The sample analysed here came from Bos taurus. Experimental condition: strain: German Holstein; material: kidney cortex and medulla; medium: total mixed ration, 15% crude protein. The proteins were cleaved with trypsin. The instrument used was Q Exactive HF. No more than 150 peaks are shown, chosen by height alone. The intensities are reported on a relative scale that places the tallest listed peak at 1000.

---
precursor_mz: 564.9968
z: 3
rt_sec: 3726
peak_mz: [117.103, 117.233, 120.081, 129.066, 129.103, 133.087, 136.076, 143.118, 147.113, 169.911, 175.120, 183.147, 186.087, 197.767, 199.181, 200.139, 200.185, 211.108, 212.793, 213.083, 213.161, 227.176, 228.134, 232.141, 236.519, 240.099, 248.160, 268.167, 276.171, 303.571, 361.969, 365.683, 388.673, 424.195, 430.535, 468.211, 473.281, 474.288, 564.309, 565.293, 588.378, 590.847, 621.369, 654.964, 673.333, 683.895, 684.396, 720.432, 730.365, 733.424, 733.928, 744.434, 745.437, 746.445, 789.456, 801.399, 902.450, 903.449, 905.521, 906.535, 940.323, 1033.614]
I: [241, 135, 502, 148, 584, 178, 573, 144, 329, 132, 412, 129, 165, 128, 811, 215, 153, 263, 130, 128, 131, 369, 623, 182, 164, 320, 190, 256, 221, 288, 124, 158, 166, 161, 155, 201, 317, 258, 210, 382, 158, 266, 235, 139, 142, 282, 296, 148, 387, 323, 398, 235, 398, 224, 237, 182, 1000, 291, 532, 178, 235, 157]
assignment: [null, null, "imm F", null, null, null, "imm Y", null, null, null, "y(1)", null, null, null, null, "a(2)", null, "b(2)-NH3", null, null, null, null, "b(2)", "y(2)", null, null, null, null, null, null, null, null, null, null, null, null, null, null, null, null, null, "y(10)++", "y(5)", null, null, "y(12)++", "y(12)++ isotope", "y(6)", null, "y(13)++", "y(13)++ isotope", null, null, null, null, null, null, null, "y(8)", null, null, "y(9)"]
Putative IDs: {"VQVSVFKGQVYILGR": "99%"}
Molecular formula: C79H129N21O20 | Monoisotopic mass: 1691.9723 Da | Precursor error: -2.2 ppm | Explained intensity: 32% | Bond coverage: 9 of 14 | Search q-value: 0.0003 | Protein: Argininosuccinate synthase (ASS1, P14568) | Location: 349-363 | Organism: Bos taurus | Observed mass: 1691.969 Da | Residues the ladder does not order: V1-Q2, S4-V5, G8-Q9, Y11-L13